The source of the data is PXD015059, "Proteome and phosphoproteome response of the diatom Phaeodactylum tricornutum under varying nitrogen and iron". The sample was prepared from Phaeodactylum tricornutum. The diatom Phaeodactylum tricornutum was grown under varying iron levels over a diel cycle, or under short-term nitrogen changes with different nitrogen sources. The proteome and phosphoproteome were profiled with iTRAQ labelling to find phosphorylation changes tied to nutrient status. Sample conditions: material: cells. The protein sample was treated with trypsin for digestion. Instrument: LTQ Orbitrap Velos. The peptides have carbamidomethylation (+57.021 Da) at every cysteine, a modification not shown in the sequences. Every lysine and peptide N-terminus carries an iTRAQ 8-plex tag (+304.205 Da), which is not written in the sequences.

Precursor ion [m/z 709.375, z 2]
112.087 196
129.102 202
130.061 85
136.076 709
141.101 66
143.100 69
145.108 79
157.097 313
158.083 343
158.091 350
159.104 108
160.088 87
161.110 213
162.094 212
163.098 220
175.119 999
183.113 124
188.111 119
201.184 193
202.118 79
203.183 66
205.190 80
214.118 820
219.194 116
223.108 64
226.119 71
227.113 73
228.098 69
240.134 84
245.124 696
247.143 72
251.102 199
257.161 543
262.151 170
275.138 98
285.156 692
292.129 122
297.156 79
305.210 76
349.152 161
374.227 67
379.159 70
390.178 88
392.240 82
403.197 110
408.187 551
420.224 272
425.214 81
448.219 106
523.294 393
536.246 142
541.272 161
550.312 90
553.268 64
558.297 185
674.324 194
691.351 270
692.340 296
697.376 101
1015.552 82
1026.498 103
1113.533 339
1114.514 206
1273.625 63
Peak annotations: 175.12 (y1 +R) | 262.15 (y2 +S) | 558.30 (y6) | 1026.50 (y10) | 392.24 (b1 +S) | 550.31 (b3 +SA) | 697.38 (b4 +F) | 158.09 (y1-17) | 245.12 (y2-17) | 541.27 (y6-17) | 226.12 (internal-PAG) | 297.16 (internal-PAGA) | 408.19 (internal-FYP) | 112.09 (immonium R-17) | 136.08 (immonium Y) | 305.21 (intact tag)
Proposed peptide: SSAFYPAGASR - 0.99
PTMs: only the fixed ones
Formula: C56[13C]7H96N17[15N]O19
Share of listed intensity explained: 35%
Bonds covered: 6 of 10
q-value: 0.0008
Organism: Phaeodactylum tricornutum
Measured neutral mass: 1416.735 Da
Residues the ladder does not order: S2-A3, P6-A9